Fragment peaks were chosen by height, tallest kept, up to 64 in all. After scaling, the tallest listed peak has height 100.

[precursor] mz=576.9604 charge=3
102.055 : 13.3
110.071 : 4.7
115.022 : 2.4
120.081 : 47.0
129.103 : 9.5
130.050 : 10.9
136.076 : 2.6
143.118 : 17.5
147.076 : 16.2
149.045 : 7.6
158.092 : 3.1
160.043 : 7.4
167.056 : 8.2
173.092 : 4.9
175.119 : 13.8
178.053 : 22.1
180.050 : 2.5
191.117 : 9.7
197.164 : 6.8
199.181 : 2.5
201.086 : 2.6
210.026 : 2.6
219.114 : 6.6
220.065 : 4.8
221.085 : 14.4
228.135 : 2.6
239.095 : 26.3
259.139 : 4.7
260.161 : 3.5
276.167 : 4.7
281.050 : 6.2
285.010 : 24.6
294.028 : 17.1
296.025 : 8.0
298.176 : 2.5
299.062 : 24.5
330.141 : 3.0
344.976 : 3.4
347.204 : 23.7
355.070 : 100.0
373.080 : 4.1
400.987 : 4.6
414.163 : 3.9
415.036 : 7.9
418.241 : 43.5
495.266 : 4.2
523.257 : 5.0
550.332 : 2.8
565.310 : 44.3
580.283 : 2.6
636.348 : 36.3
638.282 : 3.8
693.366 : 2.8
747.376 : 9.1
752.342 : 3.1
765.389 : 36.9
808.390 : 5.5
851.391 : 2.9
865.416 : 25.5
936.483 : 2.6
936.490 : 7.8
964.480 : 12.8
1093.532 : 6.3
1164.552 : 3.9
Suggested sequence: GINTHGLDGVEAFAATR
Reliability: secure
Runners-up: n/a
Elemental formula: C74H117N23O25; Monoisotopic mass: 1727.8591 Da; Precursor error: +0.2 ppm; Cleavages seen: 12 of 16; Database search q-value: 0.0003; Neutral mass: 1727.859 Da
Marked peaks: 102.06 immonium E, 110.07 immonium H, 120.08 immonium F, 143.12 a2, 158.09 y1-NH3, 173.09 AT internal, 175.12 y1, 191.12 AF-CO internal, 201.09 EA internal, 219.11 AF internal, 228.14 IN internal, 259.14 y2-NH3, 276.17 y2, 347.20 y3, 418.24 y4, 495.27 a5, 523.26 b5, 565.31 y5, 580.28 b6, 636.35 y6, 693.37 b7, 747.38 y7-H2O, 765.39 y7, 808.39 b8, 865.42 b9, 936.49 a10, 964.48 b10, 1093.53 b11, 1164.55 b12

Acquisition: The proteins were cleaved with trypsin. Data acquired on Orbitrap Fusion. Note that fragments of known charge are reported as if singly charged.